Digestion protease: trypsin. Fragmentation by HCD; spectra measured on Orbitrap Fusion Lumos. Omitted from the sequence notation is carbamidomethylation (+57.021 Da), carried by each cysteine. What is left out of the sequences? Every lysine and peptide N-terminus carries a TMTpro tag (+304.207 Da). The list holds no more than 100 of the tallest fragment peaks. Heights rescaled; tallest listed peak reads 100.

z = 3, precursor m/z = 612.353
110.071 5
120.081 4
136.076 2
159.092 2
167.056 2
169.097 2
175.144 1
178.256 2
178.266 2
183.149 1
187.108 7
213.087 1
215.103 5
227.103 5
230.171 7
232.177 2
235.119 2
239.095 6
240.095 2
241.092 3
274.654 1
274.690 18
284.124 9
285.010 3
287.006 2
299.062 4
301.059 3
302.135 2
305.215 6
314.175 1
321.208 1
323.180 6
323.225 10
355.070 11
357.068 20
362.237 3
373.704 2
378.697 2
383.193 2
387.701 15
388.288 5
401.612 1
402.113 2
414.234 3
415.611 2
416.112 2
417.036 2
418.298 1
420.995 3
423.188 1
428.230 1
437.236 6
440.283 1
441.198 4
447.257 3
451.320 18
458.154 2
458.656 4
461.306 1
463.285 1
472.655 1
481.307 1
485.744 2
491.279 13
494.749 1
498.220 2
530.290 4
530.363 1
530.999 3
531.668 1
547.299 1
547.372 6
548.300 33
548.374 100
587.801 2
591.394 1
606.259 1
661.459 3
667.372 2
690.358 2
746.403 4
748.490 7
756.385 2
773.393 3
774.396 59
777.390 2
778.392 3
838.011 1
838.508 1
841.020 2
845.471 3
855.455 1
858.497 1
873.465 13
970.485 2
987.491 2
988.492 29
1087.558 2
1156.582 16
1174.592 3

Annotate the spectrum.
y(2)	548.37
b(5)	774.40
b(3)	548.30
b(7)	988.49
y(2)++	274.69
y(1)	451.32
b(9)-H2O	1156.58
b(6)	873.47
b(2)	491.28
internal EGP	284.12
y(4)	748.49
internal VS	187.11
intact tag	305.22
internal PE	227.10
internal VD	215.10
b(3)-H2O	530.29
internal PEVD	441.20
a(5)	746.40
b(9)	1174.59
b(1)	362.24
y(3)	661.46
a(6)	845.47
b(5)-H2O	756.39
internal VS-H2O	169.10
b(8)	1087.56
internal DVS	302.14
b(7)-H2O	970.49
internal GPEV	383.19
y(2)-H2O	530.36
a(2)	463.29
b(6)-H2O	855.46

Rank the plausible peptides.
GEGPEVDVSLPK, 99%

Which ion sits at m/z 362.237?
m/z 362.237 = b(1); the first residue (G), charge 1+.